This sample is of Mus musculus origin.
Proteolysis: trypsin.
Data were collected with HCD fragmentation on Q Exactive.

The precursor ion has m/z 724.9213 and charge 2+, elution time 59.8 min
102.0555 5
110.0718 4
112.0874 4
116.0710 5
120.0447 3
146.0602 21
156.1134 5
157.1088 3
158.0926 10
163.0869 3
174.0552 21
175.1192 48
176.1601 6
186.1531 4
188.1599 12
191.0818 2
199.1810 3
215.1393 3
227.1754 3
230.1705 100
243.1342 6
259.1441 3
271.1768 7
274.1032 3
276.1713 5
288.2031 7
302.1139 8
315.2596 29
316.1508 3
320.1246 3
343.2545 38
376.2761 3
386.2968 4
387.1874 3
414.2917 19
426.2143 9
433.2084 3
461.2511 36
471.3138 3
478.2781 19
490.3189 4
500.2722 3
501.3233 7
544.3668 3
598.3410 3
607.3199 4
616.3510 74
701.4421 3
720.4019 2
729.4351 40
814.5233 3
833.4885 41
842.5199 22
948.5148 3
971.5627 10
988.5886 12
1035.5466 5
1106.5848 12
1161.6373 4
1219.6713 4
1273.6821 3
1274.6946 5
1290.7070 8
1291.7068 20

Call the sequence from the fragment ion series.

The neutral mass calculated from the precursor m/z 724.9213 and charge 2+ is 1447.828 Da.

Here is the y series, read from the C-terminus and starting from water plus a proton (19.018):
y1 175.1192: +156.1014 = R
y2 288.2031: +113.0839 = L/I
y3 478.2781: +190.0750 = W(+3.99)
y4 607.3199: +129.0418 = E
y5 720.4019: +113.0820 = L/I
y6 833.4885: +113.0866 = L/I
y7 948.5148: +115.0263 = D
y8 1035.5466: +87.0318 = S
y9 1106.5848: +71.0382 = A
Whole peptide (MH+) minus the last y ion: 342.25 = L/I with the terminal +229.16

b ladder (N-terminus first), start = proton (1.007):
b1 343.2545: +342.2472 = L/I with the terminal +229.16
b2 414.2917: +71.0372 = A
b3 501.3233: +87.0316 = S
b4 616.3510: +115.0277 = D
b5 729.4351: +113.0841 = L/I
b6 842.5199: +113.0848 = L/I
b7 971.5627: +129.0428 = E
b8 1161.6373: +190.0746 = W(+3.99)
Gap from the last b ion to MH+ - H2O: 269.19 = tentatively L/I + R, order unknown

The matched peptide is [TMT6plex]-LASDLLEW[Trp->Kynurenin]IR, calculated mass 1447.824 Da. Caveat: nothing in these steps tells L from I.

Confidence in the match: 0.90
Fragment ions: 102.0555 = immonium E, 112.0874 = immonium R-NH3, 157.1088 = y1-H2O, 158.0926 = y1-NH3, 175.1192 = y1, 199.1810 = LL-CO internal, 215.1393 = LE-CO internal, 227.1754 = LL internal, 230.1705 = whole tag, 243.1342 = LE internal, 271.1768 = y2-NH3, 274.1032 = ASD internal, 288.2031 = y2, 302.1139 = EW[Trp->Kynurenin]-H2O internal, 315.2596 = a1, 316.1508 = SDL internal, 320.1246 = EW[Trp->Kynurenin] internal, 343.2545 = b1, 386.2968 = a2, 387.1874 = ASDL internal, 414.2917 = b2, 433.2084 = LEW[Trp->Kynurenin] internal, 461.2511 = y3-NH3, 478.2781 = y3, 501.3233 = b3, 598.3410 = b4-H2O, 607.3199 = y4, 616.3510 = b4, 701.4421 = a5, 720.4019 = y5, 729.4351 = b5, 814.5233 = a6, 833.4885 = y6, 842.5199 = b6, 948.5148 = y7, 971.5627 = b7, 1035.5466 = y8, 1106.5848 = y9, 1161.6373 = b8